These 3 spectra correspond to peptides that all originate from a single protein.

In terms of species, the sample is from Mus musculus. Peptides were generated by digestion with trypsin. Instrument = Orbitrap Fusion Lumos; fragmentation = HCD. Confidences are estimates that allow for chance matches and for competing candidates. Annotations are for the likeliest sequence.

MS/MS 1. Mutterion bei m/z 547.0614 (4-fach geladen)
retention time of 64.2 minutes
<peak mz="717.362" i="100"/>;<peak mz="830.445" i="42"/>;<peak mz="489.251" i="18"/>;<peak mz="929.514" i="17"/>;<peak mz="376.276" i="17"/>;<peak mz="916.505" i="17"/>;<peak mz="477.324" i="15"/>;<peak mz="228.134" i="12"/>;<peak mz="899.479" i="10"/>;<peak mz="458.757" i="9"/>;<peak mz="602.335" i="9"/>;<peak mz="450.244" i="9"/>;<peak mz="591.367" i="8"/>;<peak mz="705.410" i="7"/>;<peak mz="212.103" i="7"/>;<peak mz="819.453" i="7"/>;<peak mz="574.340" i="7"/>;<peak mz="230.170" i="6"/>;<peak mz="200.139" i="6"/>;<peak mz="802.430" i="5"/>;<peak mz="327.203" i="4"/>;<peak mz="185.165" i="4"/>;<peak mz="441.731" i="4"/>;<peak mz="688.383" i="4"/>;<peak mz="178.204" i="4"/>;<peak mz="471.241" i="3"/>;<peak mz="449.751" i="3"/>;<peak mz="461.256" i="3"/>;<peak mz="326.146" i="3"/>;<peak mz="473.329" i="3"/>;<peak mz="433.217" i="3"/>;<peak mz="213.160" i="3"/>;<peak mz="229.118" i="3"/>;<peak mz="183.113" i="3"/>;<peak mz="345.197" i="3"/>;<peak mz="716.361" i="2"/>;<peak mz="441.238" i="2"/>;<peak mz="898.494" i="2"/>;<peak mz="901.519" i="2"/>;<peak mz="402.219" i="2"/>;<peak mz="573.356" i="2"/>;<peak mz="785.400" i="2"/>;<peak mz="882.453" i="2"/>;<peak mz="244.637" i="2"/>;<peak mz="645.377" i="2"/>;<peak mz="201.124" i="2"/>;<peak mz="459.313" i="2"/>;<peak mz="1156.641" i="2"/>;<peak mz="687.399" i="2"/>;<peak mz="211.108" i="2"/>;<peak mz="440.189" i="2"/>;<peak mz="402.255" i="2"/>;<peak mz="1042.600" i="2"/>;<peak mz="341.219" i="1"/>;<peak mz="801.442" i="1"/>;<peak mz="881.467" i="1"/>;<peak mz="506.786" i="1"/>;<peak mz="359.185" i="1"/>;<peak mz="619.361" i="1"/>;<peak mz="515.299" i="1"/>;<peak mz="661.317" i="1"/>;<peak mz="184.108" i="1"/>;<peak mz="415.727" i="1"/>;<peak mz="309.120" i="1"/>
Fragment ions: 376.276 is y1; 477.324 is y2; 591.367 is y3; 705.410 is y4; 819.453 is y5; 916.505 is y6; 458.757 is y6++; 515.299 is y7++; 345.197 is b1; 402.219 is b2; 489.251 is b3; 602.335 is b4; 717.362 is b5; 830.445 is b6; 929.514 is b7; 1042.600 is b8; 1156.641 is b9; 459.313 is y2-H2O; 573.356 is y3-H2O; 574.340 is y3-NH3; 687.399 is y4-H2O; 688.383 is y4-NH3; 801.442 is y5-H2O; 802.430 is y5-NH3; 898.494 is y6-H2O; 899.479 is y6-NH3; 449.751 is y6-H2O++; 450.244 is y6-NH3++; 506.786 is y7-NH3++; 471.241 is b3-H2O; 461.256 is a3; 901.519 is a7; 183.113 is int. SI-H2O; 184.108 is int. PN-CO; 185.165 is int. LV-CO; 200.139 is int. IN-CO; 201.124 is int. SI; 212.103 is int. PN; 213.160 is int. LV; 228.134 is int. IN; 229.118 is int. ID; 326.146 is int. PNN; 327.203 is int. VIN; 341.219 is int. INL; 440.189 is int. PNNN; 230.170 is cleaved tag
Candidate peptides:
  [TMT6plex]-DGSIDLVINLPNNNTK[TMT6plex] 99%

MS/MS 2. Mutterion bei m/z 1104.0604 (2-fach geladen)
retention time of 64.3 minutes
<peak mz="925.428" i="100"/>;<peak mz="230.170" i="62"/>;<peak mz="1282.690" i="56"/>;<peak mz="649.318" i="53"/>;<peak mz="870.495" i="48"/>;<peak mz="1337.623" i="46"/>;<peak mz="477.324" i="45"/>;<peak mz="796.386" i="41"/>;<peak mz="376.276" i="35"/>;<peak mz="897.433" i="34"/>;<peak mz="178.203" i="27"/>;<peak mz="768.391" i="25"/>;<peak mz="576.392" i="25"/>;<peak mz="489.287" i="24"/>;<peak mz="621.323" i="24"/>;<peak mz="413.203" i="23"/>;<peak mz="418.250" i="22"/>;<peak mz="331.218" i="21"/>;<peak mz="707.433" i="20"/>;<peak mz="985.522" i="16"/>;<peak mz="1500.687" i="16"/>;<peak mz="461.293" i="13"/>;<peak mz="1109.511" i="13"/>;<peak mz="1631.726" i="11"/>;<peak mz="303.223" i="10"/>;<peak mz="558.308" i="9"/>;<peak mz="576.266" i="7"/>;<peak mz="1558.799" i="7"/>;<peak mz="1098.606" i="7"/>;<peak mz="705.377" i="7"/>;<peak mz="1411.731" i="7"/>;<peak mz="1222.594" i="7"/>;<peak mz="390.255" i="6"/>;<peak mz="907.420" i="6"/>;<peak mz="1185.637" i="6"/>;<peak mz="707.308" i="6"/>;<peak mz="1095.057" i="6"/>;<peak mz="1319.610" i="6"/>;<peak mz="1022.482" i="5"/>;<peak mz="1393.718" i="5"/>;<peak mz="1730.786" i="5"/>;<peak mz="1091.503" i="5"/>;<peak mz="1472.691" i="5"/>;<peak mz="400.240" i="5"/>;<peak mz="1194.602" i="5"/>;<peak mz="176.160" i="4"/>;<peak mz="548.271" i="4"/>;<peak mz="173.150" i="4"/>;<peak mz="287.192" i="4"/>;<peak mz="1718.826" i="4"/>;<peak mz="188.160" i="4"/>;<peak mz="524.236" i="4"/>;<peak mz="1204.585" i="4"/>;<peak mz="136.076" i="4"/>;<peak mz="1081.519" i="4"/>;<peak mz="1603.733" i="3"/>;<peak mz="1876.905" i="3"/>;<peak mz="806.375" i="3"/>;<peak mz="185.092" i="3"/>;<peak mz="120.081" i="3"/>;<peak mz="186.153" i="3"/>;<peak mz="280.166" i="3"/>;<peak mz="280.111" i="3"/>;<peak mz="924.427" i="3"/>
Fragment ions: 376.276 is y1; 477.324 is y2; 576.392 is y3; 707.433 is y4; 870.495 is y5; 985.522 is y6; 1098.606 is y7; 1185.637 is y8; 1282.690 is y9; 1411.731 is y10; 1558.799 is y11; 1718.826 is y12; 1876.905 is y14; 331.218 is b1; 418.250 is b2; 489.287 is b3; 649.318 is b4; 796.386 is b5; 925.428 is b6; 1022.482 is b7; 1109.511 is b8; 1222.594 is b9; 1337.623 is b10; 1500.687 is b11; 1631.726 is b12; 1730.786 is b13; 1393.718 is y10-H2O; 400.240 is b2-H2O; 907.420 is b6-H2O; 1091.503 is b8-H2O; 1204.585 is b9-H2O; 1319.610 is b10-H2O; 303.223 is a1; 390.255 is a2; 461.293 is a3; 621.323 is a4; 768.391 is a5; 897.433 is a6; 1081.519 is a8; 1194.602 is a9; 1472.691 is a11; 1603.733 is a12; 1095.057 is precursor-H2O++; 185.092 is int. PS; 413.203 is int. PSLD; 576.266 is int. PSLDY; 707.308 is int. PSLDYM; 120.081 is Imm-F; 136.076 is Imm-Y; 230.170 is cleaved tag
Candidate peptides:
  [TMT6plex]-TSAC[Carbamidomethyl]FEPSLDYMVTK[TMT6plex] 99%

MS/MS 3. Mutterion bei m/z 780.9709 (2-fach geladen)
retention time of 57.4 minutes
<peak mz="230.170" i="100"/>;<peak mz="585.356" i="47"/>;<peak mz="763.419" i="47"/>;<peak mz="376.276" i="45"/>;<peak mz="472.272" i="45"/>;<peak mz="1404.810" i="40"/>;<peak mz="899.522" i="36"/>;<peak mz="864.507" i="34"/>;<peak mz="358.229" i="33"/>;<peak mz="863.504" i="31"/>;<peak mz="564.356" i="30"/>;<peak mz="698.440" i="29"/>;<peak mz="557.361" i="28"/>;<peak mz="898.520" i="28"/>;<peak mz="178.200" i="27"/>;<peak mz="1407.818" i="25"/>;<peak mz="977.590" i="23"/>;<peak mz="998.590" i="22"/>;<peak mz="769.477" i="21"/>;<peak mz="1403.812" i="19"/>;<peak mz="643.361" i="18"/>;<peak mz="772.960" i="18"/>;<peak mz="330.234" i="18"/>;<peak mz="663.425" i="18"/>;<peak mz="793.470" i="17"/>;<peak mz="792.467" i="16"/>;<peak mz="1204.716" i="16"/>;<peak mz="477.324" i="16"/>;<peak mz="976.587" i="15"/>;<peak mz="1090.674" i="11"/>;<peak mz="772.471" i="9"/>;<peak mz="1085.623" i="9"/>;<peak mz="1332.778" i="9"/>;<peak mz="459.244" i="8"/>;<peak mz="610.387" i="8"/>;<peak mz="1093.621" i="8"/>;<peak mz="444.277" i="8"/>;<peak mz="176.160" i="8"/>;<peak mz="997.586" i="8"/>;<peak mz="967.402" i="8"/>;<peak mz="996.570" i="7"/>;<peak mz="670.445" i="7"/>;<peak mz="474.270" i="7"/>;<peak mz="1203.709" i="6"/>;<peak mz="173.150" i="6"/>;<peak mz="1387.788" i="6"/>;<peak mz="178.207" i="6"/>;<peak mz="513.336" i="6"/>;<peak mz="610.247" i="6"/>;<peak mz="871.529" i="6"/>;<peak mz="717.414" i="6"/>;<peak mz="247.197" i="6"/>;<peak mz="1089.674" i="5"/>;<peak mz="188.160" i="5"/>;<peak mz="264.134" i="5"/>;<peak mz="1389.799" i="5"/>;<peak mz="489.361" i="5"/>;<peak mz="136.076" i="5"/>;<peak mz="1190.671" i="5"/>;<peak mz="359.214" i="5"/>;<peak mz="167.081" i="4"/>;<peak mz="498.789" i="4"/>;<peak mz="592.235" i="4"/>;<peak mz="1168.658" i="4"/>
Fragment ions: 376.276 is y1; 477.324 is y2; 564.356 is y3; 663.425 is y4; 792.467 is y5; 863.504 is y6; 976.587 is y7; 1089.674 is y8; 1203.709 is y9; 358.229 is b1; 472.272 is b2; 585.356 is b3; 698.440 is b4; 769.477 is b5; 898.520 is b6; 997.586 is b7; 330.234 is a1; 444.277 is a2; 557.361 is a3; 670.445 is a4; 230.170 is cleaved tag; 864.507 is y6 13C
Candidate peptides:
  [TMT6plex]-QNLIAEVSTK[TMT6plex] 99%

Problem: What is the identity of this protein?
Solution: Carbamoyl-phosphate synthase [ammonia], mitochondrial (Cps1, Q8C196).

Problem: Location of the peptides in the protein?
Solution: QNLIAEVSTK (198-207), TSACFEPSLDYMVTK (758-772), DGSIDLVINLPNNNTK (1429-1444).

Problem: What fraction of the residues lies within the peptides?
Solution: Out of 1500 residues, 41; that is 3%.